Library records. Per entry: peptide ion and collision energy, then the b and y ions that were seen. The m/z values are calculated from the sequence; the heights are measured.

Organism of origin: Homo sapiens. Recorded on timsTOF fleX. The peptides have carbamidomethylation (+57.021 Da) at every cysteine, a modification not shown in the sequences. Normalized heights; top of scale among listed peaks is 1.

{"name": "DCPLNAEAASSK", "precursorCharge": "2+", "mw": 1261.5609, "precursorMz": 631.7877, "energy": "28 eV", "msms": [[486.202, 0.99, "b4"], [592.294, 0.55, "y6"], [663.331, 0.35, "y7"], [777.374, 1.00, "y8"], [890.458, 0.74, "y9"], [987.511, 0.74, "y10"]]}

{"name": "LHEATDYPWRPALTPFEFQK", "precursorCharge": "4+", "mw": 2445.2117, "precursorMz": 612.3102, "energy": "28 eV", "msms": [[398.205, 0.77, "y6++"], [422.240, 0.44, "y3"], [448.729, 0.72, "y7++"], [451.230, 0.43, "b4"], [551.282, 0.46, "y4"], [552.278, 0.58, "b5"], [635.304, 0.52, "b10++"], [667.305, 0.34, "b6"], [698.351, 0.30, "y5"], [719.349, 0.67, "b12++"], [775.891, 1.00, "b13++"], [795.404, 0.66, "y6"], [808.933, 0.40, "y13++"], [826.415, 0.50, "b14++"], [830.368, 0.17, "b7"], [896.451, 0.26, "y7"]]}

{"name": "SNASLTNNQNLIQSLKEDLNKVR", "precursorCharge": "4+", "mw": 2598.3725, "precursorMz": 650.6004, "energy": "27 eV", "msms": [[473.235, 0.42, "b5"], [516.325, 0.48, "y4"], [601.349, 0.53, "y10++"], [629.409, 0.41, "y5"], [665.378, 0.68, "y11++"], [721.920, 1.00, "y12++"], [778.462, 0.49, "y13++"], [930.428, 0.21, "b9"], [1013.556, 0.67, "y17++"]]}